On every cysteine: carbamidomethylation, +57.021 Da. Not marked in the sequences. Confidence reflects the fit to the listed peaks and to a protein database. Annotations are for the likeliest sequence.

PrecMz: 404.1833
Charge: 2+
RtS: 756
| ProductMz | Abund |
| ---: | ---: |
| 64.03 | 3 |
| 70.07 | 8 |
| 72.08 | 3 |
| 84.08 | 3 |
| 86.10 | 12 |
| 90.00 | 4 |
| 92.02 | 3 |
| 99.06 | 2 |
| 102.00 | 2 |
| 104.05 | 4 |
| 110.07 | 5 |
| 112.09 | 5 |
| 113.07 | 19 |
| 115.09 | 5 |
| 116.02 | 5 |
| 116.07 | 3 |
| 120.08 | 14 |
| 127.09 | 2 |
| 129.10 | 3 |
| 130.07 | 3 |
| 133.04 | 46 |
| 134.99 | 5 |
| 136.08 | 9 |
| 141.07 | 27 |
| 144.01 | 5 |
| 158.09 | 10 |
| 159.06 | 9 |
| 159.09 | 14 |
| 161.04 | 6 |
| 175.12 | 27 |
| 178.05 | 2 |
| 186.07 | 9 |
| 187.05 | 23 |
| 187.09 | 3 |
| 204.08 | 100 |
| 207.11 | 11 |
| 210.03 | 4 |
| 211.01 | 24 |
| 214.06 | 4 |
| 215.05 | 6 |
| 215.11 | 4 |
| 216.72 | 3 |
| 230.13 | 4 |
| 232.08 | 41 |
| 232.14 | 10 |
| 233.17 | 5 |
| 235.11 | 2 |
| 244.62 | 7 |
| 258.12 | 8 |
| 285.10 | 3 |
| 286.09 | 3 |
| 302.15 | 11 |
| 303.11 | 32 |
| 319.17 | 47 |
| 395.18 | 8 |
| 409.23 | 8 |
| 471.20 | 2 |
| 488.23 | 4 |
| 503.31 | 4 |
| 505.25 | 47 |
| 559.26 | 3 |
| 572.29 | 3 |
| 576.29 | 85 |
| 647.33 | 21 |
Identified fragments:
y1 +R	175.12
y2 +G	232.14
y3 +S	319.17
y4 +W	505.25
y5 +A	576.29
y6 +A	647.33
b2 +CA	232.08
b3 +A	303.11
y1-NH3	158.09
y2-NH3	215.11
y3-NH3	302.15
y4-NH3	488.23
y4-NH3^2	244.62
y5-NH3	559.26
b2-H2O	214.06
b3-H2O	285.10
a1	133.04
a2	204.08
prec-H2O^2	395.18
int. AW-CO	230.13
int. AW	258.12
imm. R-NH3	112.09
imm. W	159.09
ID: CAAWSGR, probability 0.99
Modified residues: only the fixed ones | Chemical formula: C33H50N12O10S | Mass error: +3.3 ppm | Bonds covered: 6 of 6 | Source protein: Uncharacterized protein (NITINOP_1582, A0A0S4KTC6) | Protein positions: 417-423 | Organism: Candidatus Nitrospira | Residues the ladder does not order: none

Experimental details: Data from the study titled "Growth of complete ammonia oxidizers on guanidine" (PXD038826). This one is from Candidatus Nitrospira inopinata. Cleaved with trypsin. How were the spectra acquired? On Q Exactive HF, using HCD.